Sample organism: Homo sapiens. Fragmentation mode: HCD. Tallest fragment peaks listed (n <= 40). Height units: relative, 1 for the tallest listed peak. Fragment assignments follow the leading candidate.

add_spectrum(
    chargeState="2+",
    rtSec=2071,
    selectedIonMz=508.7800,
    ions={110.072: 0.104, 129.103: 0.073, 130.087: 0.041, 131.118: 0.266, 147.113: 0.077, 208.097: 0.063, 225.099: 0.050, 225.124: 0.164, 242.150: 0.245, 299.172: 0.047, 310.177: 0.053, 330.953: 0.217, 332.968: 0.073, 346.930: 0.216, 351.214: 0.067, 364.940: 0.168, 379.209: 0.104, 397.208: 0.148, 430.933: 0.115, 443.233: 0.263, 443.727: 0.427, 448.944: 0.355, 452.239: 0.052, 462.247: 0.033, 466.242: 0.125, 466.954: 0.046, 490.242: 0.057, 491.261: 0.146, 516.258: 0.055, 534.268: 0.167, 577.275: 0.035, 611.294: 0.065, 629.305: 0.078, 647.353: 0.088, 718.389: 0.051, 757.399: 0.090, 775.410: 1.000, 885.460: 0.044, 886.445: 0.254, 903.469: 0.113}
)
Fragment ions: 775.410 [y7]; 443.727 [y8-NH3(2+)]; 443.233 [y8-H2O(2+)]; 886.445 [y8-NH3]; 242.150 [b2]; 534.268 [y4]; 225.124 [b2-NH3]; 397.208 [y3]; 903.469 [y8]; 379.209 [GALH internal]; 110.072 [immonium H]; 757.399 [y7-H2O]; 647.353 [y5]; 147.113 [y1]; 129.103 [y1-H2O]; 516.258 [y4-H2O]; 310.177 [y2]; 452.239 [y8(2+)]; 718.389 [y6]; 225.099 [HS internal]; 299.172 [b3]; 885.460 [y8-H2O]; 130.087 [y1-NH3]
Best hit: IQGALHSYK 0.99
Calculated monoisotopic mass: 1015.5451 Da; Explained intensity: 64%; Backbone bonds with an ion: 8 of 8; Precursor neutral mass: 1015.545 Da